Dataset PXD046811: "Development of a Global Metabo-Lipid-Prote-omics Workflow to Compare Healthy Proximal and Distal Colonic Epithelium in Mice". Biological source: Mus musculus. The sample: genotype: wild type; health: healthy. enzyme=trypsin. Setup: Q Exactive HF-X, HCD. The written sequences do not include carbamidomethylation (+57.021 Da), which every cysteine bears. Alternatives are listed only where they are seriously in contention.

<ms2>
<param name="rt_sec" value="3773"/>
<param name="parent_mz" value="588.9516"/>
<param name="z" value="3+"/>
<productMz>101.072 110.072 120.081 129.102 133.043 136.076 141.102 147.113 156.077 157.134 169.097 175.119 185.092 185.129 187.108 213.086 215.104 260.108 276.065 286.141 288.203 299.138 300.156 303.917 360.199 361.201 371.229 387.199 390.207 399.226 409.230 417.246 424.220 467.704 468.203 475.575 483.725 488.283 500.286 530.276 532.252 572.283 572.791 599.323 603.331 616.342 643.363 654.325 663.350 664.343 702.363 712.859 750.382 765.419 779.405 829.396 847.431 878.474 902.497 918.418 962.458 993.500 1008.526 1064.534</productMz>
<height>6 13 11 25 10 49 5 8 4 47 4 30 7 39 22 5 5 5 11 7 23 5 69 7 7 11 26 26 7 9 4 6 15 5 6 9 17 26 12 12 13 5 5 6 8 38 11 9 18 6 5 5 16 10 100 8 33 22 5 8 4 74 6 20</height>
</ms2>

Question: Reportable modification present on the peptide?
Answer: No reportable modification.

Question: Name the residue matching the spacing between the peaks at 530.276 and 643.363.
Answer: It works out to 113.087, which fits leucine or isoleucine (L/I) (residue mass 113.084).

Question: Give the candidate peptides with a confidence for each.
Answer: {"CKQLICDPSYIPDR": 0.99}

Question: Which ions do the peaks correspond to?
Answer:
ion	m/z
y1	175.12
y3	387.20
y4	500.29
y5	663.35
y6	750.38
y7	847.43
y7 2+	424.22
y8	962.46
b4	530.28
b5	643.36
b7	918.42
a1	133.04
imm. Q	101.07
imm. Y	136.08
Probably co-isolated: LADVYQAELR, charge 2, m/z 589.31; its peaks: b2 185.13, y2 288.20, b3 300.16, b4 399.23, y3 417.25, y4 488.28, y5 616.34, y6 779.41, y7 878.47, y8 993.50, y9 1064.53